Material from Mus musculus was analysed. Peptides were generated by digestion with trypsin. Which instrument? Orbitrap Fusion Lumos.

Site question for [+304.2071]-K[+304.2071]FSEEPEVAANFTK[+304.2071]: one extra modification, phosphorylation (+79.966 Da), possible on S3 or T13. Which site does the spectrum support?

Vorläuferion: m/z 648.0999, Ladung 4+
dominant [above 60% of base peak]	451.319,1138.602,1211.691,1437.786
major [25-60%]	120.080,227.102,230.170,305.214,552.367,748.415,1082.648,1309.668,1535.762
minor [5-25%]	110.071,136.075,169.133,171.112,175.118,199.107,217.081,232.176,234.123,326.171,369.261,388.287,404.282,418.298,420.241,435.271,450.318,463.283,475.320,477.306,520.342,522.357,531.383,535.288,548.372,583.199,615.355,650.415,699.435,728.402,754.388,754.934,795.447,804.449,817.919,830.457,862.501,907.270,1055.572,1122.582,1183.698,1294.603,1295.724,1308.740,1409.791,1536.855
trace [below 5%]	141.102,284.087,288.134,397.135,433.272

S3 carries the modification: [+304.2071]-K[+304.2071]FS[+79.9663]EEPEVAANFTK[+304.2071]. ion(s): y2+ at 552.367, b5+ at 1309.668 and b7+ at 1535.762 | fits: S3 | does not fit: T13.

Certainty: near certain
Identified fragments:
120.080 F immonium
171.112 int. VA
199.107 int. EP-CO
227.102 int. EP
305.214 intact tag
326.171 int. PEV
369.261 b1++
451.319 y1+
477.306 b3-H3PO4++
552.367 y2+
699.435 y3+
804.449 b9-H3PO4++
817.919 b8++
1082.648 b4-H3PO4+
1211.691 b5-H3PO4+
1308.740 b6-H3PO4+
1309.668 b5+
1437.786 b7-H3PO4+
1535.762 b7+
1536.855 b8-H3PO4+